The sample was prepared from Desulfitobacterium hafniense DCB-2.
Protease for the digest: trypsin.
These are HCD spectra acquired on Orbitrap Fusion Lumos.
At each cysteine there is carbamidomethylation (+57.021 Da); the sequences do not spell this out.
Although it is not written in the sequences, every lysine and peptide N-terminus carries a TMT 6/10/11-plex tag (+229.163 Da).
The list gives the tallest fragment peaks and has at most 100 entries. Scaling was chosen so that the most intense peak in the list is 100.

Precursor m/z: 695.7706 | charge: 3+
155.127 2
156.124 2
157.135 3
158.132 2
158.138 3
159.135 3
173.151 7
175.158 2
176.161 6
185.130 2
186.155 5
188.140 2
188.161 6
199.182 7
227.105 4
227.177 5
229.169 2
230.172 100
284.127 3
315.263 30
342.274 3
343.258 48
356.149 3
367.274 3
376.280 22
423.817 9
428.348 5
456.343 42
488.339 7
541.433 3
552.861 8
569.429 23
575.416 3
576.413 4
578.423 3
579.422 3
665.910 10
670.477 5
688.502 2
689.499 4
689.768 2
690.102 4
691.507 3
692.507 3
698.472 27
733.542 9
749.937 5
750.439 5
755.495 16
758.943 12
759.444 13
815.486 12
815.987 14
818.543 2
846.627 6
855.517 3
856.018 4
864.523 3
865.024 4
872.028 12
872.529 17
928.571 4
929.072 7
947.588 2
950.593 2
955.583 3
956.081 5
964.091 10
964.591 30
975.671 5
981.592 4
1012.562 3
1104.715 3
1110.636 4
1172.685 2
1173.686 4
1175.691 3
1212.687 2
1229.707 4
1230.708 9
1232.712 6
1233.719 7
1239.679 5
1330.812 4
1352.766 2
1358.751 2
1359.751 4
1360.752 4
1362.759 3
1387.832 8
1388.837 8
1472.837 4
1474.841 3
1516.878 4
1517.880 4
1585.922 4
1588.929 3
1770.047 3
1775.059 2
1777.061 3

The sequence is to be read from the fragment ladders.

The neutral mass of the precursor (m/z 695.7706, 3+) is 2084.290 Da.

The y ions, taken from the C-terminus, build up from water plus a proton (19.018):
y1 376.280: +357.262 = K(+229.16)
y2 733.542: +357.262 = K(+229.16)
y3 846.627: +113.085 = L/I
y4 975.671: +129.044 = E
y5 1104.715: +129.044 = E
y7 1330.812: +226.097 = perhaps E + P (order unknown)
y8 1387.832: +57.020 = G
y9 1516.878: +129.046 = E
What remains between the final y ion and the whole peptide (MH+)? 568.42 = unidentified residues

b ions in order from the N-terminus, measured from a proton (1.007):
b1 343.258: +342.251 = L/I with the terminal +229.16
b2 456.343: +113.085 = L/I
b3 569.429: +113.086 = L/I
b4 698.472: +129.043 = E
b5 755.495: +57.023 = G
b7 981.592: +226.097 = perhaps E + P (order unknown)
b8 1110.636: +129.044 = E
b9 1239.679: +129.043 = E
b10 1352.766: +113.087 = L/I
What is left from the last b ion to MH+ less water: 714.52 = perhaps K(+229.16) + K(+229.16)

Partial sequence: LLLEG<226.097>EELKK. L stands for leucine or isoleucine, which have the same mass.

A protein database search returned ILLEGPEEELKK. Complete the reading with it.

PE accounts for the 226.097 gap (calc. 226.095).
Total: 2084.270 Da calculated, 2084.290 Da from the precursor.

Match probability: 99%
Fragment ions: internal LL-CO (199.182); internal PE (227.105); internal LL (227.177); cleaved tag (230.172); internal EGP (284.127); a1 (315.263); b1 (343.258); internal PEE (356.149); y2++ (367.274); y1 (376.280); y3++ (423.817); a2 (428.348); b2 (456.343); y4++ (488.339); a3 (541.433); y5++ (552.861); b3 (569.429); y7++ (665.910); a4 (670.477); precursor-H2O+++ (689.768); precursor-NH3+++ (690.102); b4 (698.472); y2 (733.542); y9-H2O++ (749.937); y9-H2O++ isotope (750.439); b5 (755.495); y9++ (758.943); y9++ isotope (759.444); y10++ (815.486); y10++ isotope (815.987); y3 (846.627); b11++ (855.517); b11++ isotope (856.018); y11++ (872.028); y11++ isotope (872.529); y4 (975.671); b7 (981.592); y5 (1104.715); b8 (1110.636); b9 (1239.679); y7 (1330.812); b10 (1352.766); y8 (1387.832); y8 isotope (1388.837); y9 (1516.878); y9 isotope (1517.880)